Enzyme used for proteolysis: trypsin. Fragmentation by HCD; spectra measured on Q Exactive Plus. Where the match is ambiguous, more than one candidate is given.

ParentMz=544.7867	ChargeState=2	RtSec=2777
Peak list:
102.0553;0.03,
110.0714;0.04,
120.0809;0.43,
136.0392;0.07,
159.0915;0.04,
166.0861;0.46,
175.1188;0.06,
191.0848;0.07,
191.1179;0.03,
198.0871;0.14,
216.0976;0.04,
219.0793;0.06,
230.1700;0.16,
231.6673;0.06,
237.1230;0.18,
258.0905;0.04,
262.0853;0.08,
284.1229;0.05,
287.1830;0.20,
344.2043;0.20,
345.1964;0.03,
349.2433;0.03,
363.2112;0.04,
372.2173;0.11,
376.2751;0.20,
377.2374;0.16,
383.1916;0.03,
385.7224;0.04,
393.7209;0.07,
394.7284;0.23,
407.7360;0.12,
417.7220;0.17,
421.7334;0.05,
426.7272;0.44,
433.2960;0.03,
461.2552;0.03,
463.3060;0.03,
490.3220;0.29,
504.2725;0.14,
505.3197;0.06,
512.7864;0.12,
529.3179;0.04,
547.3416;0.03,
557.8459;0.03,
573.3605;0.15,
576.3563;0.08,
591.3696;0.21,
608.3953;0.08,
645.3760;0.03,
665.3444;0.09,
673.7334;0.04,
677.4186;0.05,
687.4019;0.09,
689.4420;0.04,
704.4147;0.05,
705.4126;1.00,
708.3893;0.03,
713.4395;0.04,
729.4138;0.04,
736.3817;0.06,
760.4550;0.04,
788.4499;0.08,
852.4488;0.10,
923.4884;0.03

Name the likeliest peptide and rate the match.
(tmt)-FITNM(ox)AF (confidence 99%)

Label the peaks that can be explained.
120.0809 [imm(F)]; 166.0861 [y1]; 191.0848 [internal M(ox)A-CO]; 198.0871 [internal TN-H2O]; 216.0976 [internal TN]; 219.0793 [internal M(ox)A]; 230.1700 [whole tag]; 237.1230 [y2]; 262.0853 [internal NM(ox)]; 349.2433 [a1]; 377.2374 [b1]; 490.3220 [b2]; 512.7864 [parent-CH4SO++]; 573.3605 [b3-H2O]; 591.3696 [b3]; 677.4186 [a4]; 687.4019 [b4-H2O]; 705.4126 [b4]; 788.4499 [b5-CH4SO]; 852.4488 [b5]; 923.4884 [b6]

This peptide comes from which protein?
Acyl-CoA dehydrogenase (E8L03_08910, A0ABX6NEM8), residues 192 to 198 (not unique: other genes encoding it, 1).

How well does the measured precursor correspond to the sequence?
The computed m/z is 544.7860; the error is therefore +1.2 ppm.